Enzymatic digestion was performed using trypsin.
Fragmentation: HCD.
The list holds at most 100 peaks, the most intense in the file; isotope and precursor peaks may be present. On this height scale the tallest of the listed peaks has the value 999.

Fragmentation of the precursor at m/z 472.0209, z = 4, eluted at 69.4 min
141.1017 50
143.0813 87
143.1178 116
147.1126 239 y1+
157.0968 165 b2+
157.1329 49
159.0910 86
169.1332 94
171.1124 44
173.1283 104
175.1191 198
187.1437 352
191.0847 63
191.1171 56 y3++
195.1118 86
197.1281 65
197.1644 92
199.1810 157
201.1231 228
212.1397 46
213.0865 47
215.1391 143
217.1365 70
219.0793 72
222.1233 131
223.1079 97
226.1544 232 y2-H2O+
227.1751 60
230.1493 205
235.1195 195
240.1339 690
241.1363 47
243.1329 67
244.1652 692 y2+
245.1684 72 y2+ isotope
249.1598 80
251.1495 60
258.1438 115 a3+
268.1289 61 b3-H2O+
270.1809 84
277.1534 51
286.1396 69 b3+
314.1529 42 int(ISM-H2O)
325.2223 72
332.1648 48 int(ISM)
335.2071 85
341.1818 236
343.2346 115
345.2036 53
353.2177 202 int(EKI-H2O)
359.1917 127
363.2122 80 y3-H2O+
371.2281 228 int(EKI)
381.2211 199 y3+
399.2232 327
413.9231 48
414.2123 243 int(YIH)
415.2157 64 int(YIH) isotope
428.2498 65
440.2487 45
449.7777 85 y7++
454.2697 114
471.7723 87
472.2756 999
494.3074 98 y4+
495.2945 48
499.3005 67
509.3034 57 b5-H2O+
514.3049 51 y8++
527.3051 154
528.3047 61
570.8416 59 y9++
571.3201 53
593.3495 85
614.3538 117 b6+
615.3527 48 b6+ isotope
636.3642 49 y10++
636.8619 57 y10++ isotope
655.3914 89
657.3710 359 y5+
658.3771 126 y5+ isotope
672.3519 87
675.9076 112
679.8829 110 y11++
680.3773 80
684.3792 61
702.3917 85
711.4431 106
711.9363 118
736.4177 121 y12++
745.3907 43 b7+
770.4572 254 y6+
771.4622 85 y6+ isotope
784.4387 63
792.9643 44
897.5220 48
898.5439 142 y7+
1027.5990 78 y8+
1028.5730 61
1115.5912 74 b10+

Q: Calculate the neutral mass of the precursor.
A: Applying (m/z − 1.00728) × 4 yields 1884.054 Da.

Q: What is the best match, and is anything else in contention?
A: GVEKISMLEKIYIHPK [secure, 99%]